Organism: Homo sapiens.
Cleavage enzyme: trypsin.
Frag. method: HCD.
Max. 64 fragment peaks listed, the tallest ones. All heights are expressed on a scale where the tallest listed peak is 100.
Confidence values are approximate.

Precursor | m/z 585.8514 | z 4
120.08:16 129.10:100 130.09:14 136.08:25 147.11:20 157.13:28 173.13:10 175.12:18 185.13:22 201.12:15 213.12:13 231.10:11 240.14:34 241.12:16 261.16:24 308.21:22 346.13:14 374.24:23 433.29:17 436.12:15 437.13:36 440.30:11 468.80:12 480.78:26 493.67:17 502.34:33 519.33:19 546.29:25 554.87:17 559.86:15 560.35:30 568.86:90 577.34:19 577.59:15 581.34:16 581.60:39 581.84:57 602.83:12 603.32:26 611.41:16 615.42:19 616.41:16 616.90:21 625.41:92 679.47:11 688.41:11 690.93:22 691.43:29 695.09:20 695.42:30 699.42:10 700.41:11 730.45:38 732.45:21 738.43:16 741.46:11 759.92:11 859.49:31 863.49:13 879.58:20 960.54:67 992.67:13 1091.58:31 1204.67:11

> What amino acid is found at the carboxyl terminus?
Lysine (K).

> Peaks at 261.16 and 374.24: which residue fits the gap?
A difference of 113.08 is observed; it matches leucine or isoleucine (L/I), residue mass 113.08.

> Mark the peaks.
y1-18 at 129.10 | y1-17 at 130.09 | y1 at 147.11 | internal IA-28 at 157.13 | internal TV-28 at 173.13 | internal IA at 185.13 | internal TV at 201.12 | internal TE at 231.10 | b2-18 at 240.14 | b2-17 at 241.12 | y2 at 261.16 | y5^2 at 308.21 | internal TED at 346.13 | y3 at 374.24 | b7^2 at 433.29 | b8^2 at 468.80 | y8^2 at 480.78 | y4 at 502.34 | b9^2 at 519.33 | y9^2 at 546.29 | b10-18^2 at 559.86 | b10-17^2 at 560.35 | b10^2 at 568.86 | precursor-17^4 at 581.60 | precursor-17^4 13C at 581.84 | y10^2 at 602.83 | y5 at 615.42 | b11-18^2 at 616.41 | b11-17^2 at 616.90 | b11^2 at 625.41 | internal PRKIIA at 679.47 | b12^2 at 690.93 | b12^2 13C at 691.43 | y18^3 at 695.09 | y18^3 13C at 695.42 | y6 at 730.45 | b13-18^2 at 732.45 | b13^2 at 741.46 | y7 at 859.49 | b15^2 at 863.49 | y8 at 960.54 | y9 at 1091.58 | y10 at 1204.67

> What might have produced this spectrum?
* KEPRKIIATVLMTEDIKLNK (confidence 0.99)

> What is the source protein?
Eukaryotic translation initiation factor 4 gamma 1 (EIF4G1, Q04637), residues 710 to 729.

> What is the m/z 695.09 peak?
The ion y18^3 gives the peak at m/z 695.09; it corresponds to the last 18 residues (PRKIIATVLMTEDIKLNK), charge 3+.